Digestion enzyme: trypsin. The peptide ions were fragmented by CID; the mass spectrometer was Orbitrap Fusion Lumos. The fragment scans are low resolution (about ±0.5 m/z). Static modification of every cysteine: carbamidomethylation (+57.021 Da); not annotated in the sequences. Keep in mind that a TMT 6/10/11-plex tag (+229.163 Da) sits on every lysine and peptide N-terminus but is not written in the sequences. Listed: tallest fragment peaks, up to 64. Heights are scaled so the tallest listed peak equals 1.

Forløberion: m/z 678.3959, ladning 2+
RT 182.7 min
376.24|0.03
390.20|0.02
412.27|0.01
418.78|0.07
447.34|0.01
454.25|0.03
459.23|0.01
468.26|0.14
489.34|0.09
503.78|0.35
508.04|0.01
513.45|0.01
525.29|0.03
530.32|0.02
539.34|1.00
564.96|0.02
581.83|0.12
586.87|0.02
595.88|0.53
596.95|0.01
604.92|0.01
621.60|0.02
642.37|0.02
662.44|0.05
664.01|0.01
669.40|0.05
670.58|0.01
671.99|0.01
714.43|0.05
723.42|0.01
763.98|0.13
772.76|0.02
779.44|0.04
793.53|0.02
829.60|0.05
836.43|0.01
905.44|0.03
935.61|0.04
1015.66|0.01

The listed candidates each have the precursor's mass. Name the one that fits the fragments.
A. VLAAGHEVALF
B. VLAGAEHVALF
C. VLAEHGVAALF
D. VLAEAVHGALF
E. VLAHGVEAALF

(C)

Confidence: 0.99
Ion assignments:
714.43: y7
642.37: b4
779.44: b5
418.78: b6++
935.61: b7
468.26: b7++
503.78: b8++
539.34: b9++
595.88: b10++
669.40: precursor-H2O++